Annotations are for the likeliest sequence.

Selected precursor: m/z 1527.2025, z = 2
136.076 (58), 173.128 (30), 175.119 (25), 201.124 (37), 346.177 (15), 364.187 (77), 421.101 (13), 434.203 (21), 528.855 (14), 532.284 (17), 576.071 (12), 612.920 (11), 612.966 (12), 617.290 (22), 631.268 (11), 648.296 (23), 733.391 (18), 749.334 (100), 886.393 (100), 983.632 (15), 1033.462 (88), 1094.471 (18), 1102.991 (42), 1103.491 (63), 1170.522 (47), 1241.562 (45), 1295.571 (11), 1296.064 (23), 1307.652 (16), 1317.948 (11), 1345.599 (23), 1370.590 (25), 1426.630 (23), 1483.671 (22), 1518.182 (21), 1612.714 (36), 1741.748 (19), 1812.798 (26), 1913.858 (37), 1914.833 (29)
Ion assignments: 175.119 -> y1; 532.284 -> y5; 749.334 -> y7; 886.393 -> y8; 1033.462 -> y9; 1170.522 -> y10; 1241.562 -> y11; 1370.590 -> y12; 1483.671 -> y13; 1612.714 -> y14; 1741.748 -> y15; 1812.798 -> y16; 1913.858 -> y17; 1102.991 -> y20 2+; 1295.571 -> y24 2+; 1426.630 -> y26 2+; 201.124 -> b2; 364.187 -> b3; 733.391 -> b7; 1094.471 -> y20-NH3 2+; 346.177 -> b3-H2O; 617.290 -> b6-NH3; 173.128 -> a2; 1518.182 -> prec-NH3 2+; 434.203 -> internal-YVGN; 136.076 -> Imm-Y; 1103.491 -> y20 2+ isotope; 1296.064 -> y24 2+ isotope
Proposed peptide: SIYVGNVDYGATAEELEAHFHGC(cam)GSVNR picked at isotope +1
Match probability: 90%
Also possible: none
PTMs: carbamidomethylation on C23 | Matched intensity: 85% | Bonds covered: 18 of 27 | Source protein: Polyadenylate-binding protein 2 (PABPN1, Q86U42) | Protein positions: 173-200 | Organism: Homo sapiens | Precursor neutral mass: 3052.390 Da (M+1 peak)

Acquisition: The sample derives from Homo sapiens. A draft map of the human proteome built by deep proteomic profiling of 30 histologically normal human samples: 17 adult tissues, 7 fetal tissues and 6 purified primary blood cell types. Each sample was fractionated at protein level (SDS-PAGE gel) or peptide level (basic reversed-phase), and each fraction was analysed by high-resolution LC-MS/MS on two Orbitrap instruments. Experimental condition: clinical group: histologically normal; time: fetal; material: testis; extract: basic reversed-phase peptide fractionation; method: basic reversed-phase fractionation, LTQ Orbitrap Elite; fraction: 05. The proteins had been digested by trypsin. The fragments were produced by HCD.